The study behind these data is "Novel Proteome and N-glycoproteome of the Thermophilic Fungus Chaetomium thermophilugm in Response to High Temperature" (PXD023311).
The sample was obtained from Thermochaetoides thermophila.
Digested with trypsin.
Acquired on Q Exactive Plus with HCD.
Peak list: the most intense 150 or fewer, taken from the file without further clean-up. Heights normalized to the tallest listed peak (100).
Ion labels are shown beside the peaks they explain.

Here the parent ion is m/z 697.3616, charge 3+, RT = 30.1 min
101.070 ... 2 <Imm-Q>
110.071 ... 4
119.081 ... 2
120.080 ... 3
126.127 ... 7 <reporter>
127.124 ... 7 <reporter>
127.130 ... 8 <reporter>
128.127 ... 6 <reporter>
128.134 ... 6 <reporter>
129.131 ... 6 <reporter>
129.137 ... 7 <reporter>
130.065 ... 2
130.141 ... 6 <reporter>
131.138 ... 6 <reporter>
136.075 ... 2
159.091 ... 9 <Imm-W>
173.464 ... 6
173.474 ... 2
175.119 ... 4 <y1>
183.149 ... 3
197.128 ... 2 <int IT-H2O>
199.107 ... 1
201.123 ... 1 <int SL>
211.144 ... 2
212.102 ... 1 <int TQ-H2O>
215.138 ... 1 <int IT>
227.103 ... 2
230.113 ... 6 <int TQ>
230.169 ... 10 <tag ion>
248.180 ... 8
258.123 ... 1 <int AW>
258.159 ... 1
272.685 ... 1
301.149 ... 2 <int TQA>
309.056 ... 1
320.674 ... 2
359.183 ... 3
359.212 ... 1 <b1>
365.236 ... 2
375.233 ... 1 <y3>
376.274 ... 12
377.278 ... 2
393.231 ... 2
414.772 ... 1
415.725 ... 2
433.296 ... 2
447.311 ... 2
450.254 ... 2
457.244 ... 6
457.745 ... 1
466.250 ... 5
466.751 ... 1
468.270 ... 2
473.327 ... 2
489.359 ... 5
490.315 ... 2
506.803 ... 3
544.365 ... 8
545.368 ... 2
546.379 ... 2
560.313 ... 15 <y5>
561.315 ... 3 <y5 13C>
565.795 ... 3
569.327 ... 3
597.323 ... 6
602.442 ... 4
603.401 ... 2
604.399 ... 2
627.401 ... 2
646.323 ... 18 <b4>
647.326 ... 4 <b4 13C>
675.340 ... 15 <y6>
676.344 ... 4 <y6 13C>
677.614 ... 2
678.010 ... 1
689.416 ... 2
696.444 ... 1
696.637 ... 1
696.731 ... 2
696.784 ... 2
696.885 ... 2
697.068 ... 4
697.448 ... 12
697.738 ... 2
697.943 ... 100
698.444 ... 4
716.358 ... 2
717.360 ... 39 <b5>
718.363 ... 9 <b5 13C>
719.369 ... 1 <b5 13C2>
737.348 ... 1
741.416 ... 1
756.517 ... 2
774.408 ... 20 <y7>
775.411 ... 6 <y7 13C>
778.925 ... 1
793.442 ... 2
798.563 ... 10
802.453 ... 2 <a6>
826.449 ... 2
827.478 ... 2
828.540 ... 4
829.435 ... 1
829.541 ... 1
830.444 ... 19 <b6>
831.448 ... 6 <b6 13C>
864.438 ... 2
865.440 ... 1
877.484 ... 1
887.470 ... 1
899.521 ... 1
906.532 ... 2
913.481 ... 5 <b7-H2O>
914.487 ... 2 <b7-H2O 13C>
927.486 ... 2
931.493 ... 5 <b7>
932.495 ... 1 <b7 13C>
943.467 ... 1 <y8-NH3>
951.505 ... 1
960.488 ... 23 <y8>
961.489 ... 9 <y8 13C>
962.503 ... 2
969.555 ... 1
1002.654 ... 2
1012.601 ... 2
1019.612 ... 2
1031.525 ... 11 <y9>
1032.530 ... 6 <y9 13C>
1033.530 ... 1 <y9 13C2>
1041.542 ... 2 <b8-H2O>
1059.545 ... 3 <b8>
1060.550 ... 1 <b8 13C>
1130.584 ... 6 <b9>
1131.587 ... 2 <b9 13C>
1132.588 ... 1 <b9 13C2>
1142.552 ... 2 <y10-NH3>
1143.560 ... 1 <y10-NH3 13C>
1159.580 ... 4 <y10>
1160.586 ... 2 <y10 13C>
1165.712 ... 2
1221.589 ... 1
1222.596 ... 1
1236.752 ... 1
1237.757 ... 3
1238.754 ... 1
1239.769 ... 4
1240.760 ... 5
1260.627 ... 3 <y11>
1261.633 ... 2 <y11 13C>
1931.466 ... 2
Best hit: (tmt)-Q(deam)TADAITQAWVDGQSLR
Estimated confidence: firm
Modified residues: a TMT 6/10/11-plex tag on the N-terminus and deamidation on Q1 | Chemical formula: C87[13C]4H145N24[15N]O31 | Mass error: -0.6 ppm | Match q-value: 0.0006 | Source protein: 2-methylcitrate dehydratase-like protein (CTHT_0013170, G0S1D1) | Residues: 266-282 | Neutral mass: 2089.063 Da | Order not fixed by the main ion series: T2-D4, G13-Q14, S15-L16